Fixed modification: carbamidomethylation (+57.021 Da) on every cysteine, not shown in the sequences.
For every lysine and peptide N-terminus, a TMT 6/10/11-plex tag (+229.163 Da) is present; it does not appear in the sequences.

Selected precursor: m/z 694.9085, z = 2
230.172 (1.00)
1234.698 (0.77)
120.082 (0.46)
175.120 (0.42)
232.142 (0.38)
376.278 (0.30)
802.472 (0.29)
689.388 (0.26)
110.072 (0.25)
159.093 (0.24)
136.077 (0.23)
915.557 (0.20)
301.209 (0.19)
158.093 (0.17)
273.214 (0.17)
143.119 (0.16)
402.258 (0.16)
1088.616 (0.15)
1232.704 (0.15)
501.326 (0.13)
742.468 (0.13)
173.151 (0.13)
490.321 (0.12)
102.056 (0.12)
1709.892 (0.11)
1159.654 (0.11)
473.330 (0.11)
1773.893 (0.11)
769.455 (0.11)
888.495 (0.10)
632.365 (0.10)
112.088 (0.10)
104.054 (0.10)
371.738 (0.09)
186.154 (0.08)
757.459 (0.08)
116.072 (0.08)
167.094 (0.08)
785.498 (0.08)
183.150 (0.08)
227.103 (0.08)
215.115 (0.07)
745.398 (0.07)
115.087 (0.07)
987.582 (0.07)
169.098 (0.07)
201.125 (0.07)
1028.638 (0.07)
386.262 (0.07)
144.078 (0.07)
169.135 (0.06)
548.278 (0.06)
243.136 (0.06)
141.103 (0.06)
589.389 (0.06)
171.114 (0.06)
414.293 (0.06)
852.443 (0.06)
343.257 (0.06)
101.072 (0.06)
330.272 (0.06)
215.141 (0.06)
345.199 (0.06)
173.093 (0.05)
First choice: ATVMGLLLEGR
Confidence: very strong, 99%
Share of listed intensity explained: 45%
Bond coverage: 10 of 10
Source protein: Cell division protein FtsA (ftsA, Q0K6M8)
Species: Cupriavidus necator
Measured neutral mass: 1387.802 Da
Annotated peaks:
- Imm-E, 102.056
- Imm-M, 104.054
- Imm-R-NH3, 112.088
- y1-NH3, 158.093
- y1, 175.120
- y2-NH3, 215.115
- intact tag, 230.172
- y2, 232.142
- a1, 273.214
- b1, 301.209
- b2, 402.258
- a3, 473.330
- b3, 501.326
- b4, 632.365
- b5, 689.388
- y7, 757.459
- b6, 802.472
- y8, 888.495
- b7, 915.557
- b8, 1028.638
- y10, 1088.616

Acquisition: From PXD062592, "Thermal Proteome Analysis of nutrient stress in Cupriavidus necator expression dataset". The material is from Cupriavidus necator H16. Experimental condition: strain: H16; material: cells. The digest was prepared with trypsin. The peptides were measured on Q Exactive. Fragment m/z values are singly charged equivalents where a charge could be assigned, and as recorded otherwise.